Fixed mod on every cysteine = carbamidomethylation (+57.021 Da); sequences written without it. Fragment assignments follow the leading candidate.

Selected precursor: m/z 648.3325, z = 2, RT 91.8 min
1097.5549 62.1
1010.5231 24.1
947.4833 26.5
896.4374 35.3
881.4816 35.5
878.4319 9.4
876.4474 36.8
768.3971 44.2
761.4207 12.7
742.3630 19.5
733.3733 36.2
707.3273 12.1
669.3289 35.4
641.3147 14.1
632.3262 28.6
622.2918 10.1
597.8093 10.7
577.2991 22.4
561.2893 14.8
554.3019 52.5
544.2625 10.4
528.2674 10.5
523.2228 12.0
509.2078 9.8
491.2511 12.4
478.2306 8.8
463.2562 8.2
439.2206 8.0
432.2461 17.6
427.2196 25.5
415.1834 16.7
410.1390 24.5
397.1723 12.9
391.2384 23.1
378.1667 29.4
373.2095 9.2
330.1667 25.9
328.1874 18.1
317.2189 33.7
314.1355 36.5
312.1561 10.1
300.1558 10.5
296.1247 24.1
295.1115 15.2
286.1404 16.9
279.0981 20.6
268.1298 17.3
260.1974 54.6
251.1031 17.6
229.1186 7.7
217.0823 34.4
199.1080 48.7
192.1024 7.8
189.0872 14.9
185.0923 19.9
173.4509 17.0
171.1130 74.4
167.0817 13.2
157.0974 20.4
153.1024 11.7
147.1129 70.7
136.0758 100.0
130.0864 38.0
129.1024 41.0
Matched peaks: 147.11 = y1 +K, 260.20 = y2 +I, 391.24 = y3 +M, 554.30 = y4 +Y, 669.33 = y5 +D, 768.40 = y6 +V, 881.48 = y7 +L, 1010.52 = y8 +E, 1097.55 = y9 +S, 597.81 = y10++ +P, 199.11 = b2 +TP, 286.14 = b3 +S, 415.18 = b4 +E, 528.27 = b5 +L, 742.36 = b7 +VD, 129.10 = y1-H2O, 130.09 = y1-NH3, 268.13 = b3-H2O, 397.17 = b4-H2O, 171.11 = a2, 157.10 = internal-PS-CO, 167.08 = internal-PS-H2O, 185.09 = internal-PS, 189.09 = internal-SE-CO, 217.08 = internal-SE, 251.10 = internal-DY-CO, 279.10 = internal-DY, 295.11 = internal-YM, 296.12 = internal-PSE-H2O, 312.16 = internal-SEL-H2O, 314.14 = internal-PSE, 328.19 = internal-LVD, 330.17 = internal-SEL, 378.17 = internal-VDY, 410.14 = internal-DYM, 427.22 = internal-PSEL, 491.25 = internal-LVDY, 509.21 = internal-VDYM, 523.22 = internal-DYMI, 641.31 = internal-PSELVD, 136.08 = imm(Y)
Potential peptides:
1) TPSELVDYMIK [confident]
Theoretical neutral mass: 1294.6479 Da; Precursor mass error: +2.0 ppm; Intensity explained: 75%; Bond coverage: 10 of 10; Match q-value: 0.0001; Taxon: Fusobacterium nucleatum; Precursor neutral mass: 1294.650 Da; Stretches of unproven order: none
Likely also present: KGEYVALDAVYTAEDGLK/3 at m/z 648.00, with 317.22 = y3, 432.25 = y4, 478.23 = b4, 561.29 = y5, 577.30 = b5, 632.33 = y6, 733.37 = y7, 761.42 = b7, 876.45 = b8, 896.44 = y8, 947.48 = b9

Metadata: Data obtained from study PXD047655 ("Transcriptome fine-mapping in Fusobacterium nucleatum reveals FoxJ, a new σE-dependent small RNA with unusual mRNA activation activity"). The specimen is from Fusobacterium nucleatum subsp. nucleatum ATCC 23726. Conditions of this sample: strain: ATCC 23726; material: cells; genome: NZ_CP028109.1. The enzyme used for digestion was trypsin. MS/MS on Orbitrap Fusion, fragmentation by HCD.